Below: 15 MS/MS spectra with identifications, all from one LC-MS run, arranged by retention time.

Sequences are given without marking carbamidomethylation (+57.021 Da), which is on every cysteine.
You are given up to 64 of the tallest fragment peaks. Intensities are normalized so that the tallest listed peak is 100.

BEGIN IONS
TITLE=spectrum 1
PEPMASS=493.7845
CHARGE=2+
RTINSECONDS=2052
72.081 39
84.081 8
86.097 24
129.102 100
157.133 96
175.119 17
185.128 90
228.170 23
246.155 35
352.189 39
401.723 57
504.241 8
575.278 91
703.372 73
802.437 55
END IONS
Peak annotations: 175.119 [y1] | 246.155 [y2] | 504.241 [y4] | 575.278 [y5] | 703.372 [y6] | 352.189 [y6++] | 802.437 [y7] | 401.723 [y7++] | 185.128 [b2] | 157.133 [a2] | 228.170 [int(VK)] | 72.081 [Imm-V] | 84.081 [Imm-K-NH3] | 86.097 [Imm-L/I]
Ranked matches:
* AIVKAEEAR, 99%
Chemical formula: C42H75N13O14 | Monoisotopic mass: 985.5556 Da | Mass error: -1.2 ppm | Intensity explained: 87% | Cleavages seen: 6 of 8 | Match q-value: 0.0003 | Neutral mass: 985.554 Da

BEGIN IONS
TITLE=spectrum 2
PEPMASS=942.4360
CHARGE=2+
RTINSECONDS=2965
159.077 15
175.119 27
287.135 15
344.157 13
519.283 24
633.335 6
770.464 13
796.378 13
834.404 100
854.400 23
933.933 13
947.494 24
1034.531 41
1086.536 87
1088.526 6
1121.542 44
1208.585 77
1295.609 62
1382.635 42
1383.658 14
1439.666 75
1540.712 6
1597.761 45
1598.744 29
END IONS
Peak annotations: 175.119 [y1] | 519.283 [y5] | 633.335 [y6] | 834.404 [y8] | 947.494 [y9] | 1034.531 [y10] | 1121.542 [y11] | 1208.585 [y12] | 1295.609 [y13] | 1382.635 [y14] | 1439.666 [y15] | 1540.712 [y16] | 1597.761 [y17] | 159.077 [b2] | 287.135 [b3] | 344.157 [b4] | 854.400 [y18-H2O++] | 933.933 [parent-NH3++]
Ranked matches:
* SAQGTGSSSSSLSNNSSGIR, 99%
Chemical formula: C71H122N26O34 | Monoisotopic mass: 1882.8617 Da | Mass error: -2.2 ppm | Intensity explained: 80% | Cleavages seen: 14 of 19 | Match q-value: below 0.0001 | Neutral mass: 1882.857 Da

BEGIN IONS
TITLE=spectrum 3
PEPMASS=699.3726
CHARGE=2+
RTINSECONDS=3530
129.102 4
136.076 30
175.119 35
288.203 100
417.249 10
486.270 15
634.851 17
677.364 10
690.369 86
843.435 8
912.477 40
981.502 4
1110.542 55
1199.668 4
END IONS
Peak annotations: 175.119 [y1] | 288.203 [y2] | 417.249 [y3] | 912.477 [y8] | 634.851 [y11++] | 486.270 [b4] | 981.502 [b9] | 1110.542 [b10] | 690.369 [parent-H2O++]
Ranked matches:
* ETVRPAPTEELR, 90%
Chemical formula: C59H100N18O21 | Monoisotopic mass: 1396.7310 Da | Mass error: -0.3 ppm | Intensity explained: 87% | Cleavages seen: 5 of 11 | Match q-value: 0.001 | Neutral mass: 1396.731 Da

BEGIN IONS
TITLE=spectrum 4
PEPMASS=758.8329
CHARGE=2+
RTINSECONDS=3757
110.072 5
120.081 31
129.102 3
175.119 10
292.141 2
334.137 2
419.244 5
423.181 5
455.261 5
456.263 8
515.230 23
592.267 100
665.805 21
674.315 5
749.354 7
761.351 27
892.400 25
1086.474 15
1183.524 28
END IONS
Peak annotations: 175.119 [y1] | 674.315 [y6] | 761.351 [y7] | 892.400 [y8] | 515.230 [y9++] | 1086.474 [y10] | 1183.524 [y11] | 592.267 [y11++] | 665.805 [y12++] | 334.137 [b3] | 292.141 [int(PGH)] | 423.181 [int(PGHM)] | 110.072 [Imm-H] | 120.081 [Imm-F]
Ranked matches:
* DAFPGHMSGGEQQR, 99%
Chemical formula: C62H93N21O22S | Monoisotopic mass: 1515.6525 Da | Mass error: -0.8 ppm | Intensity explained: 91% | Cleavages seen: 8 of 13 | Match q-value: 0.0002 | Neutral mass: 1515.651 Da

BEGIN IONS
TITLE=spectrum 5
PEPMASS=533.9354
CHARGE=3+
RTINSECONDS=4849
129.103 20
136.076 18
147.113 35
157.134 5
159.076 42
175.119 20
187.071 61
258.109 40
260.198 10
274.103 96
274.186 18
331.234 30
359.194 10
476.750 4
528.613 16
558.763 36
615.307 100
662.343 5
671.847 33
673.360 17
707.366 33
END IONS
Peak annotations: 175.119 [y1] | 274.186 [y2] | 558.763 [y9++] | 615.307 [y10++] | 671.847 [y11++] | 707.366 [y12++] | 187.071 [b2] | 258.109 [b3] | 159.076 [a2]
Ranked matches:
* DAAILANCPDREVR, 90%
Chemical formula: C65H110N22O23S | Monoisotopic mass: 1598.7835 Da | Mass error: +0.6 ppm | Intensity explained: 59% | Cleavages seen: 6 of 13 | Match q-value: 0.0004 | Neutral mass: 1598.784 Da

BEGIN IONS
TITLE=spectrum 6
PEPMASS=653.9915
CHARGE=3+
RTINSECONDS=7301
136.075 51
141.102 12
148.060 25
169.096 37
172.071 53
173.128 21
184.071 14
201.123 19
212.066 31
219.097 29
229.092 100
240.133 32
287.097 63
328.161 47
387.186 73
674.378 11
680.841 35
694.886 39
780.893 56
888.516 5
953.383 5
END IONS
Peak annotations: 674.378 [y5] | 888.516 [y7] | 680.841 [y11++] | 780.893 [y13++] | 172.071 [b2] | 287.097 [b3]
Ranked matches:
* NGDISIENNDTIEELRK, 90%
Chemical formula: C80H134N24O33 | Monoisotopic mass: 1958.9545 Da | Mass error: -0.9 ppm | Intensity explained: 30% | Cleavages seen: 6 of 16 | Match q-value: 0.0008 | Neutral mass: 1958.953 Da

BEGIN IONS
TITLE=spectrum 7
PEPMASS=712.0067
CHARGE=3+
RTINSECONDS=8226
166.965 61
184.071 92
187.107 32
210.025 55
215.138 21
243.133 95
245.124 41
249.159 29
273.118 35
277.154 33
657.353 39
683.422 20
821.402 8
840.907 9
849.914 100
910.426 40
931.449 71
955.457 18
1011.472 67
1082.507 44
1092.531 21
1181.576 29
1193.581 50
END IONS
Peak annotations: 955.457 [y9] | 1092.531 [y10] | 1193.581 [y11] | 821.402 [y15++] | 849.914 [y16++] | 931.449 [y17++] | 273.118 [b4] | 840.907 [y16-H2O++] | 184.071 [b3-H2O] | 245.124 [a4]
Ranked matches:
* GSGAYGTFTVTHDITGYTSAK, 90%
Chemical formula: C94H140N24O33 | Monoisotopic mass: 2133.0015 Da | Mass error: -1.5 ppm | Intensity explained: 44% | Cleavages seen: 6 of 20 | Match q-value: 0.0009 | Neutral mass: 2132.998 Da

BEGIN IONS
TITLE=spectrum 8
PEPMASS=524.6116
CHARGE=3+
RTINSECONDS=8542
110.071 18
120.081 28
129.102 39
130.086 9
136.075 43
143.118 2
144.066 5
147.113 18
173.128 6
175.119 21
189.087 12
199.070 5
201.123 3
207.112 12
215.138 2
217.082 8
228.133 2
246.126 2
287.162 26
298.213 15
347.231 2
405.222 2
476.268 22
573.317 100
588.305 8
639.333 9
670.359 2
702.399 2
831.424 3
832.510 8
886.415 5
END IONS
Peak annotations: 175.119 [y1] | 405.222 [y3] | 476.268 [y4] | 573.317 [y5] | 287.162 [y5++] | 670.359 [b7] | 886.415 [b9] | 189.087 [int(DT-CO)] | 199.070 [int(DT-H2O)] | 215.138 [int(TI)] | 217.082 [int(DT)]
Ranked matches:
* ATQQAGLDTIPAMVR, 90%
Chemical formula: C66H114N20O22S | Monoisotopic mass: 1570.8137 Da | Mass error: -0.5 ppm | Intensity explained: 47% | Cleavages seen: 6 of 14 | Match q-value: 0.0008 | Neutral mass: 1570.813 Da

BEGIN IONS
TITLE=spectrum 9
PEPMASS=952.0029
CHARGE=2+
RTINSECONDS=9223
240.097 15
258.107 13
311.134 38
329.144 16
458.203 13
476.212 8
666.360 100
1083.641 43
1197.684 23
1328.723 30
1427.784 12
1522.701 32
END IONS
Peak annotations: 1083.641 [y10] | 1197.684 [y11] | 1328.723 [y12] | 1427.784 [y13] | 258.107 [b2] | 329.144 [b3] | 476.212 [b4] | 240.097 [b2-H2O] | 311.134 [b3-H2O] | 458.203 [b4-H2O]
Ranked matches:
* EQAFVMNPEIKVGELAK, 90%
Chemical formula: C85H139N21O26S | Monoisotopic mass: 1901.9921 Da | Mass error: -0.4 ppm | Intensity explained: 61% | Cleavages seen: 6 of 16 | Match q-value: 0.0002 | Neutral mass: 1901.991 Da

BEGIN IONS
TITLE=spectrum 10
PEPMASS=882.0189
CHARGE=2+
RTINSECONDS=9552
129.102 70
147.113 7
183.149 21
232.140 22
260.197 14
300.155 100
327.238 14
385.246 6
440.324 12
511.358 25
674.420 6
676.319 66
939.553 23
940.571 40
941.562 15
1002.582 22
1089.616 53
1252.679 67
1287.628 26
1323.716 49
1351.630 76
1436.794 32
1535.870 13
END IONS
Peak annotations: 147.113 [y1] | 260.197 [y2] | 1002.582 [y10] | 1089.616 [y11] | 1252.679 [y12] | 1323.716 [y13] | 1436.794 [y14] | 1535.870 [y15] | 327.238 [b3] | 440.324 [b4] | 511.358 [b5] | 674.420 [b6] | 129.102 [y1-H2O]
Ranked matches:
* KVVLAYSGGLDTSVILK, 99%
Chemical formula: C81H139N19O24 | Monoisotopic mass: 1762.0240 Da | Mass error: -0.4 ppm | Intensity explained: 49% | Cleavages seen: 8 of 16 | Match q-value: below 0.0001 | Neutral mass: 1762.023 Da

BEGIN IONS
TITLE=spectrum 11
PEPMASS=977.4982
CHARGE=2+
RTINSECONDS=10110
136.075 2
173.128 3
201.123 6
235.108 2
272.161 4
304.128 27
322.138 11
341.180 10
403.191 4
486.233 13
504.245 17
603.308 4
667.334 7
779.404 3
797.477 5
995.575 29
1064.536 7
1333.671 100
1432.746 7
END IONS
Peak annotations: 779.404 [y7] | 1064.536 [y10] | 1333.671 [y13] | 667.334 [y13++] | 1432.746 [y14] | 201.123 [b2] | 272.161 [b3] | 341.180 [b4-H2O] | 504.245 [b5-H2O] | 603.308 [b6-H2O] | 173.128 [a2] | 304.128 [int(ASY-H2O)] | 322.138 [int(ASY)] | 136.075 [Imm-Y]
Ranked matches:
* SIASYVPTAGLDNYVQGAK, 90%
Chemical formula: C87H136N22O29 | Monoisotopic mass: 1952.9844 Da | Mass error: -1.3 ppm | Intensity explained: 80% | Cleavages seen: 6 of 18 | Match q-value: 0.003 | Neutral mass: 1952.982 Da

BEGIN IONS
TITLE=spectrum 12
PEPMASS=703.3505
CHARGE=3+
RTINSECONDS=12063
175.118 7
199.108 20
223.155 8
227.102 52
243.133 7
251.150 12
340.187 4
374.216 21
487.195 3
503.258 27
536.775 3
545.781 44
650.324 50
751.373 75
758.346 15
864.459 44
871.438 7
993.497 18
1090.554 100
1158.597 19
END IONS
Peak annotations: 175.118 [y1] | 374.216 [y3] | 503.258 [y4] | 650.324 [y5] | 751.373 [y6] | 864.459 [y7] | 993.497 [y8] | 1090.554 [y9] | 545.781 [y9++] | 536.775 [y9-H2O++] | 487.195 [b5-H2O] | 758.346 [b8-H2O] | 871.438 [b9-H2O] | 199.108 [int(EP-CO)] | 227.102 [int(EP)] | 243.133 [int(LE)] | 340.187 [int(LEP)]
Ranked matches:
* TGCSVLGTLEPELTFEAQR, 90%
Chemical formula: C90H146N24O32S | Monoisotopic mass: 2107.0256 Da | Mass error: +1.9 ppm | Intensity explained: 93% | Cleavages seen: 8 of 18 | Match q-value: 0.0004 | Neutral mass: 2107.030 Da

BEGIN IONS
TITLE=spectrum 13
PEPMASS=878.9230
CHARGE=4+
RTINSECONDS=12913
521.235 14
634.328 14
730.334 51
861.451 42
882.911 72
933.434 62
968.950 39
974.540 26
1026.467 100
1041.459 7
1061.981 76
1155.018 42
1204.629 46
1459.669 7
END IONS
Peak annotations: 634.328 [y6] | 882.911 [y17++] | 933.434 [y18++] | 968.950 [y19++] | 1026.467 [y20++] | 1061.981 [y21++] | 1155.018 [y22++] | 861.451 [b9] | 974.540 [b10] | 1204.629 [b12]
Ranked matches:
* NSGHPVVGLITEWADATGAVETRDEASDLGGTMR, 90%
Chemical formula: C147H234N44O54S | Monoisotopic mass: 3511.6638 Da | Mass error: -0.3 ppm | Intensity explained: 87% | Cleavages seen: 9 of 33 | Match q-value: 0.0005 | Neutral mass: 3511.663 Da

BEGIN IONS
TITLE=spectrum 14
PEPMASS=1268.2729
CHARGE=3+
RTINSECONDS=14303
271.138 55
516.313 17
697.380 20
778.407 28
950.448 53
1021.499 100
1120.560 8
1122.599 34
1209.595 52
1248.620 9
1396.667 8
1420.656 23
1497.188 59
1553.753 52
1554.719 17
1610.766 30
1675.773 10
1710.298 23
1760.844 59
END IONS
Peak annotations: 516.313 [y4] | 778.407 [y6] | 950.448 [y8] | 1021.499 [y9] | 1120.560 [y10] | 1248.620 [y11] | 1420.656 [y13] | 1497.188 [y27++] | 1553.753 [y28++] | 1710.298 [y31++] | 271.138 [b3] | 697.380 [b7]
Ranked matches:
* AQALAELLSDTTERQQALADEQGDQVAGDFDDLIR, 90%
Chemical formula: C159H256N46O62 | Monoisotopic mass: 3801.8293 Da | Mass error: -8.5 ppm | Intensity explained: 68% | Cleavages seen: 11 of 34 | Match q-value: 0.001 | Neutral mass: 3801.797 Da

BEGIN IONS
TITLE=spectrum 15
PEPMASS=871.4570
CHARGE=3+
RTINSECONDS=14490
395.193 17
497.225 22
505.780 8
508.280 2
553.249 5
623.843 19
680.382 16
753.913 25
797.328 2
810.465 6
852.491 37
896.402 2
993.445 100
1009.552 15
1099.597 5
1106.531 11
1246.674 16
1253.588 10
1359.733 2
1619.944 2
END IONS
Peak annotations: 553.249 [y4] | 797.328 [y6] | 896.402 [y7] | 993.445 [y8] | 497.225 [y8++] | 1106.531 [y9] | 1253.588 [y10] | 852.491 [b8] | 1246.674 [b12] | 623.843 [b12++] | 680.382 [b13++] | 753.913 [b14++] | 1619.944 [b15] | 810.465 [b15++] | 395.193 [int(PPAE)] | 508.280 [int(PPAEL)]
Ranked matches:
* GDLSRPLLPPAELFLPVEDCFAR, 90%
Chemical formula: C119H186N30O34S | Monoisotopic mass: 2611.3468 Da | Mass error: +0.9 ppm | Intensity explained: 91% | Cleavages seen: 8 of 22 | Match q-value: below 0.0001 | Neutral mass: 2611.349 Da

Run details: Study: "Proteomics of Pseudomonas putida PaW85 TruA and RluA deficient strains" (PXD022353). Biological source: Pseudomonas putida KT2440. Conditions of this sample: strain: PaW85 (KT2440 isogenic); material: whole cells; genotype: wild type; medium: M9 glucose + casamino acids; time: mid-log phase. The peptides come from proteins digested with trypsin. Instrument for these spectra: LTQ Orbitrap XL.